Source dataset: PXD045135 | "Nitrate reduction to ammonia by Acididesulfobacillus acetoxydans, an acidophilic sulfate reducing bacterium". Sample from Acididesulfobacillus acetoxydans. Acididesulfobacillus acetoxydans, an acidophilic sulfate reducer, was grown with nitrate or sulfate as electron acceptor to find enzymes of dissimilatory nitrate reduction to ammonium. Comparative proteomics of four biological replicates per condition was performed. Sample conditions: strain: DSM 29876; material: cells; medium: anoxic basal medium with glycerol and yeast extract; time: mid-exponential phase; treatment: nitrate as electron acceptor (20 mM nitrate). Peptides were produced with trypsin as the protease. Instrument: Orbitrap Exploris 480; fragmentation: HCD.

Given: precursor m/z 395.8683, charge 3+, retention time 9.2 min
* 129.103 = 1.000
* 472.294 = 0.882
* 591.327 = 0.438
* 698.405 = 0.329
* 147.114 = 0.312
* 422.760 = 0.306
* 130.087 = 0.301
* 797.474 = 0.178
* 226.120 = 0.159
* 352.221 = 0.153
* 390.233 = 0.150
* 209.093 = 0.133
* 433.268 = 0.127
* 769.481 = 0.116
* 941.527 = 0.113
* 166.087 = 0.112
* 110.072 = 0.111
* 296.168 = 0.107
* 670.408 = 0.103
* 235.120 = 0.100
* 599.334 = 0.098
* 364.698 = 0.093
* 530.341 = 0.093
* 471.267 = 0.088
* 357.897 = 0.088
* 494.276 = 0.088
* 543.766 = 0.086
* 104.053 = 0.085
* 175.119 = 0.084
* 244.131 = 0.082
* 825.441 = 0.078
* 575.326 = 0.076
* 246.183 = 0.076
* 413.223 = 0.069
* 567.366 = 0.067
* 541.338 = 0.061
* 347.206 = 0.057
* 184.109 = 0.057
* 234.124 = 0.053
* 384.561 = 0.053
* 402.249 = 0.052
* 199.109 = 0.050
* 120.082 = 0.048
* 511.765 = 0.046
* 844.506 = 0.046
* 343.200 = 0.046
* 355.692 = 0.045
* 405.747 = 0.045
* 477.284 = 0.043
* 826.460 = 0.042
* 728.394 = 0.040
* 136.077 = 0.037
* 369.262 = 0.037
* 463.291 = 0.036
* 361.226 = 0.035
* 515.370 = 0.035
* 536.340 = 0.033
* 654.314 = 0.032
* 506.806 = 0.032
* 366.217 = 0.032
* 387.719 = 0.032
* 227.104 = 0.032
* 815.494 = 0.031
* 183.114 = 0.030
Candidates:
1. VM[Oxidation]NPHPFTAR | 99%
Modifications: oxidation on M2
Molecular formula: C52H80N16O14S
Theoretical neutral mass: 1184.5761 Da
From protein: Mannose-1-phosphate guanyltransferase (DEACI_2049, A0A8S0WA67)
Residues: 65-74
Neutral mass: 1184.583 Da
Marked peaks: Imm-M 104.053 | Imm-H 110.072 | Imm-F 120.082 | y1 175.119 | b2-CH4SO 183.114 | y5++ 296.168 | y3 347.206 | y6-H2O++ 355.692 | y6++ 364.698 | y7++ 413.223 | y4 494.276 | y9-CH4SO++ 511.765 | y9++ 543.766 | y5 591.327 | y6 728.394 | y7 825.441